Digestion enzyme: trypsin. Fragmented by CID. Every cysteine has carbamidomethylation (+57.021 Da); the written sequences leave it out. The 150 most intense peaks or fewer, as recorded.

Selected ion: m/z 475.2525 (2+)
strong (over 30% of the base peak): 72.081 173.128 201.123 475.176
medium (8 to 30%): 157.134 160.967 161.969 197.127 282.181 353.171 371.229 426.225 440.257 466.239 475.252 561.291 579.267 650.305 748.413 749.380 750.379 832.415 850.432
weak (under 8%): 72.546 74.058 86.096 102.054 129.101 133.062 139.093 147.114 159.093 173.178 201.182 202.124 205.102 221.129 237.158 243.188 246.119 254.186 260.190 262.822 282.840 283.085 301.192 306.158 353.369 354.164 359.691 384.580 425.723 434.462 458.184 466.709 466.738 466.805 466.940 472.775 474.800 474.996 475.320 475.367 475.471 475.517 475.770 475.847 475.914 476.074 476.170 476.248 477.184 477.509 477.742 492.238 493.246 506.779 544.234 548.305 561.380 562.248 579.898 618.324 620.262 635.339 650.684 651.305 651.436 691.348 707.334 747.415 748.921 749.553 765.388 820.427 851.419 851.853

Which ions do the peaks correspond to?
y2 +MR 306.158
y3 +W 492.238
y4 +S 579.267
y5 +A 650.305
y6 +V 749.380
y7 +T 850.432
y7^2 425.723
b2 +VT 201.123
b4 +VA 371.229
y4-NH3 562.248
y7-H2O 832.415
b3-H2O 282.181
b5-H2O 440.257
a2 173.128
p-H2O^2 466.239
p^2 475.252
imm. V 72.081
imm. W 159.093
b2 13C 202.124
p-H2O^2 13C 466.738
y5 13C 651.305

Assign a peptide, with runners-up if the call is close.
VTVASWMR
Chance of being right: 0.90

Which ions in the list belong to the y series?
y2, y3, y4, y5, y6 and y7.